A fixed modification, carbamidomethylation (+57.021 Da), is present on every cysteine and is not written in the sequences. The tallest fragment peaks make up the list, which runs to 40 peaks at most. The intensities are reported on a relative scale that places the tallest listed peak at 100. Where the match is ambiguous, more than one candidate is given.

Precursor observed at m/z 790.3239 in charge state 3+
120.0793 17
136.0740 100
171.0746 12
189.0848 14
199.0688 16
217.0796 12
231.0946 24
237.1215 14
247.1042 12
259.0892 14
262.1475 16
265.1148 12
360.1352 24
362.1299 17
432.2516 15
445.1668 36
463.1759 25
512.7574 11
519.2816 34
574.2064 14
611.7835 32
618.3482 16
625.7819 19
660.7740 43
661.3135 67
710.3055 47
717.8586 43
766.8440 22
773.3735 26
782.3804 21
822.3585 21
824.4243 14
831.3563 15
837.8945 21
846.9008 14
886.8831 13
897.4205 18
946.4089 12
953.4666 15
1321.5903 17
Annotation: immonium Y at 136.0740, y13-H3PO4²⁺ at 710.3055, y12-H3PO4²⁺ at 660.7740, y5 at 519.2816, b4-H2O at 463.1759, internal TE at 231.0946, internal TEE at 360.1352, y14-H3PO4²⁺ at 766.8440, b3-H2O at 362.1299, b2-H2O at 199.0688, y2 at 262.1475, y6 at 618.3482, y9-H3PO4 at 953.4666, y4 at 432.2516, a2 at 189.0848, internal YT-CO at 237.1215, internal EE at 259.0892, y8-H3PO4 at 824.4243, internal YT at 265.1148, b2 at 217.0796, y17-H3PO4²⁺ at 946.4089, internal YT-H2O at 247.1042, y10-H3PO4²⁺ at 512.7574
What it could be: {"ESYTEEIVS(+79.97)EAES(+79.97)HVSGISR": "near certain"}
Molecular formula: C92H147N25O44P2; Theoretical neutral mass: 2367.9509 Da; Backbone bonds with an ion: 5 of 19; Organism: Homo sapiens; Residues whose order the peaks leave open: E1-S2, Y3-H14, G17-I18, S19-R20

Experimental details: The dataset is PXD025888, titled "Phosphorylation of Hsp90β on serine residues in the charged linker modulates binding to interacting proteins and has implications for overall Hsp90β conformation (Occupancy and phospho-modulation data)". The sample was sourced from Homo sapiens. MS/MS acquired on Orbitrap Fusion.